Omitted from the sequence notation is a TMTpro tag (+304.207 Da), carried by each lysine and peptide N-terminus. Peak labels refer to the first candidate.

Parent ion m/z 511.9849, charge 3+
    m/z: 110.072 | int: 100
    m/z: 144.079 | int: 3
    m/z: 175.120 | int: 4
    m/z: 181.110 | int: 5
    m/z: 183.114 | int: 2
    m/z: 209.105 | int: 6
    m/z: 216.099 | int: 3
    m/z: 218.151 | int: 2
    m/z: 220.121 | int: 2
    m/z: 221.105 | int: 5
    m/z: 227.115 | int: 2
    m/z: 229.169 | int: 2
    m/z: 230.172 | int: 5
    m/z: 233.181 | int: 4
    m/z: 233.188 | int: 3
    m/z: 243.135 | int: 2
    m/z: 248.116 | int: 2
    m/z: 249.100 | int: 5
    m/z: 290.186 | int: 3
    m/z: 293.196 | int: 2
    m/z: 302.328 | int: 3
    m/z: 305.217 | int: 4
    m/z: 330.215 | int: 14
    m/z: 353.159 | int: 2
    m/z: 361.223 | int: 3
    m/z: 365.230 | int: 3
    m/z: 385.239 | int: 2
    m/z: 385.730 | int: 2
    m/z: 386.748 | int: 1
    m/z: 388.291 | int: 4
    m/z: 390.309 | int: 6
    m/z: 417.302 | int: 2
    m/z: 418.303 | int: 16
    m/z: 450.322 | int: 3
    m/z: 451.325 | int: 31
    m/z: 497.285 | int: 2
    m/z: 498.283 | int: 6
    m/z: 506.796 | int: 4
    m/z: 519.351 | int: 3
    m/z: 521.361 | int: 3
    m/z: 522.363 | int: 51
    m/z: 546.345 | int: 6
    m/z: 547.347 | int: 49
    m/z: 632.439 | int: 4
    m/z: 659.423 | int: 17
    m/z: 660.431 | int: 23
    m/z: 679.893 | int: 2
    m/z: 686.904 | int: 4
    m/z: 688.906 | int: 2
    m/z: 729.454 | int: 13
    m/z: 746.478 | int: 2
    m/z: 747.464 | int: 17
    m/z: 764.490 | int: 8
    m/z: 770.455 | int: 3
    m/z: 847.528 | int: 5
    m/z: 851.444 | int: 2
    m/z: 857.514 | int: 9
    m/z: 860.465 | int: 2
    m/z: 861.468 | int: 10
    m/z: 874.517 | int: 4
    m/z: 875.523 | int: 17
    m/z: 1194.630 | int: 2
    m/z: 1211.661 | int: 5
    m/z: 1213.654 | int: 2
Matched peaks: 451.325 y1, 522.363 y2, 659.423 y3, 330.215 y3^2, 874.517 y5, 418.303 b1, 547.347 b2, 660.431 b3, 747.464 b4, 875.523 b5, 506.796 b6^2, 770.455 y4-NH3, 385.730 y4-NH3^2, 729.454 b4-H2O, 857.514 b5-H2O, 498.283 b6-NH3^2, 390.309 a1, 519.351 a2, 632.439 a3, 847.528 a5, 181.110 internal HA-CO, 209.105 internal HA, 216.099 internal SQ, 243.135 internal EI, 353.159 internal SQH, 110.072 Imm-H, 305.217 cleaved tag
Suggested sequence: IEISQHAK (almost certain, 99%)
PTMs: only the fixed ones
Molecular formula: C56[13C]14H118N14[15N]4O19
Calculated mass: 1532.9172 Da
Protein's organism: Mus musculus
Observed mass: 1532.933 Da
Order not shown by the fragments: none

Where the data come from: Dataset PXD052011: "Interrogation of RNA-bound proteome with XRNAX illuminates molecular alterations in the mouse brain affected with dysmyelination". This one is from Mus musculus. Experimental condition: material: whole brain. The protein sample was treated with trypsin for digestion. Tandem mass spectra were obtained on Q Exactive HF-X by means of HCD fragmentation.